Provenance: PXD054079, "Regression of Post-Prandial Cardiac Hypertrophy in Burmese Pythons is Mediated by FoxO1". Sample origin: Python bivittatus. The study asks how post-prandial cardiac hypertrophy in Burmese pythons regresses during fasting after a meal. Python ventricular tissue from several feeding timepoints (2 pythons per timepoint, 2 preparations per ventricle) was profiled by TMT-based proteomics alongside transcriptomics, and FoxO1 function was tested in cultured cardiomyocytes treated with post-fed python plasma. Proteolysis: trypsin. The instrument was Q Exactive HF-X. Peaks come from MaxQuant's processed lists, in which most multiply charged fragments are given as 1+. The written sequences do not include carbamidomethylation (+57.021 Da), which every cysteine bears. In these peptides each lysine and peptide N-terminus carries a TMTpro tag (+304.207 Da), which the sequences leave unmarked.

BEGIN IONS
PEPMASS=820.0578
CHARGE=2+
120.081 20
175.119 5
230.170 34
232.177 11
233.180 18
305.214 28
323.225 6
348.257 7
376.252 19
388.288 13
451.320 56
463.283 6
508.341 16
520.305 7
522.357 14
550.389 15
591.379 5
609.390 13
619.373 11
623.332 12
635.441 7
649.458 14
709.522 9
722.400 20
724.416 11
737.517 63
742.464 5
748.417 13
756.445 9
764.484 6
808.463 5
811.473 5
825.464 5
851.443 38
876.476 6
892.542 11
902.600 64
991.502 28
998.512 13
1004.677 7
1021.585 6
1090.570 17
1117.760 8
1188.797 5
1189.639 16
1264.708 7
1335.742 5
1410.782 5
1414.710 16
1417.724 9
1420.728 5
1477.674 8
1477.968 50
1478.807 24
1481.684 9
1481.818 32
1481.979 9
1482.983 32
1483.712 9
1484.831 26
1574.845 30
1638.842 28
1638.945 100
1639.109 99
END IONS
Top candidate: KPGLIAK (more likely than not)
Ion assignments:
- 1639.109: p
- 902.600: y_6
- 737.517: b_1
- 451.320: y_1
- 305.214: whole tag
- 522.357: y_2
- 709.522: a_1
- 1117.760: b_5
- 1004.677: b_4
- 635.441: y_3
- 1188.797: b_6